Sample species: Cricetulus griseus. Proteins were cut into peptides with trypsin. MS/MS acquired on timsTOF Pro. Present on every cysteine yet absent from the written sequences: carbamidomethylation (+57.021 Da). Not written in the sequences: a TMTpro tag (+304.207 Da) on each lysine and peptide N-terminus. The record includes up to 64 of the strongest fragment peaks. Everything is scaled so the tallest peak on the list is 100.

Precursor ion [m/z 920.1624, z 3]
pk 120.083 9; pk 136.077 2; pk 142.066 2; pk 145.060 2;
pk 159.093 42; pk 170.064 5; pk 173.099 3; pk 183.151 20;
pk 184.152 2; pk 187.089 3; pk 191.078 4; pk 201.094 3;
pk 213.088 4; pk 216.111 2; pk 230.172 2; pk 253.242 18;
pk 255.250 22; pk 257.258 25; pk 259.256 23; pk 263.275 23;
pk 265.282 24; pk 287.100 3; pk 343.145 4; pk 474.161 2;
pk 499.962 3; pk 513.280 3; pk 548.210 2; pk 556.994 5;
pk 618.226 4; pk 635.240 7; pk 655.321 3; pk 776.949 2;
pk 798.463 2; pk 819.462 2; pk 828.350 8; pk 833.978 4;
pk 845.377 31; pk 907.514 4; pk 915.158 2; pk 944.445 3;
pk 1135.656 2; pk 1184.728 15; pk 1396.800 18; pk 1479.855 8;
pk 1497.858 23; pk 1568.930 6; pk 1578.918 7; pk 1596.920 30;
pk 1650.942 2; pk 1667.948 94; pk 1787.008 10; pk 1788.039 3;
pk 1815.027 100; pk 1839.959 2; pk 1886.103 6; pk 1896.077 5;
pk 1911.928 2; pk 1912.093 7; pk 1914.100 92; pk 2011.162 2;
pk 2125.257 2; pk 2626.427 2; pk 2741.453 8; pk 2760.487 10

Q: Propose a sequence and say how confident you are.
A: KIGYNPDTVAFVPISGWNGD (prob. 0.99)

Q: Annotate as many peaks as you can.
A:
mz,ion
120.083,F immonium
136.077,Y immonium
145.060,SG internal
159.093,W immonium
213.088,PD internal
287.100,y3-H2O
474.161,y4-NH3
548.210,y5
635.240,y6
655.321,PISGWN internal
828.350,y8-NH3
845.377,y8
944.445,y9
1184.728,b5
1396.800,b7
1479.855,b8-H2O
1497.858,b8
1568.930,a9
1578.918,b9-H2O
1596.920,b9
1650.942,b10-NH3
1667.948,b10
1815.027,b11
1886.103,a12
1896.077,b12-H2O
1914.100,b12
2011.162,b13

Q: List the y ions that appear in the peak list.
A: y5, y6, y8 and y9.